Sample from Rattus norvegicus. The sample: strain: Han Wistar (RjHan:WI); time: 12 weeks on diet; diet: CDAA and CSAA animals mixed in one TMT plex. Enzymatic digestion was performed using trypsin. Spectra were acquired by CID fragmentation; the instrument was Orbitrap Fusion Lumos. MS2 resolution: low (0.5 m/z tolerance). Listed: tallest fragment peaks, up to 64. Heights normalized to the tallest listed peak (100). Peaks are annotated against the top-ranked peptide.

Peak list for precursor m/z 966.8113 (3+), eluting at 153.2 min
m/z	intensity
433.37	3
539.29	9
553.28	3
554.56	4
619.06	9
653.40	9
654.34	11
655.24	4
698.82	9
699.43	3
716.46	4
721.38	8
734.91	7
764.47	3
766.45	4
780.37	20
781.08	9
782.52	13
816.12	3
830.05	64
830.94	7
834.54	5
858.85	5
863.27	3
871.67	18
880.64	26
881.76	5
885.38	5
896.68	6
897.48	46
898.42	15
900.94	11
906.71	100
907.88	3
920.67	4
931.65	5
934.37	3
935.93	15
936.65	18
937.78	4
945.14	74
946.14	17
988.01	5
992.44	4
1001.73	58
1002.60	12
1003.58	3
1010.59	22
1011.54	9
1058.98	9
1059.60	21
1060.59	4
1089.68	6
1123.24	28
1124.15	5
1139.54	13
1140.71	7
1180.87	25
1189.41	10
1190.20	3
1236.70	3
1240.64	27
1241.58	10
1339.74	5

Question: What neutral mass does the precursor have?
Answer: 2897.412 Da, i.e. (m/z − 1.00728) × 3.

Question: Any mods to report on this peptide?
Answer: Yes. Modification list: a TMT 6/10/11-plex tag on the N-terminus, carbamidomethylation on C11 and a TMT 6/10/11-plex tag on K20.

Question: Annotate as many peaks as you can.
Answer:
y2 539.29
y3 654.34
y4 782.52
y5 897.48
y6 1010.59
y7 1139.54
y8 1240.64
y9 1339.74
y12^2 896.68
b3 553.28
b7^2 433.37
b10 1236.70
b10^2 619.06
b11^2 698.82
b12^2 780.37
b13^2 830.05
b14^2 880.64
b15^2 945.14
b16^2 1001.73
b17^2 1058.98
b18^2 1123.24
b19^2 1180.87
b20^3 906.71
y4-H2O 764.47
b9-H2O 1089.68
b14-H2O^2 871.67
b15-H2O^2 935.93
a6 766.45
y3+i 655.24
y5+i 898.42
y6+i 1011.54
y7+i 1140.71
y8+i 1241.58

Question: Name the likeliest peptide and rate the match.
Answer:
  (+229.16)-VHSPSGALEEC(+57.02)YVTEIDQDK(+229.16)Y	secure, 99%

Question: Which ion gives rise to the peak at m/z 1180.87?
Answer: The annotation at m/z 1180.87 is b19^2, which stands for the first 19 residues (VHSPSGALEECYVTEIDQD), charge 2+.

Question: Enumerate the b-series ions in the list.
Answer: b3, b7, b10, b11, b12, b13, b14, b15, b16, b17, b18, b19 and b20.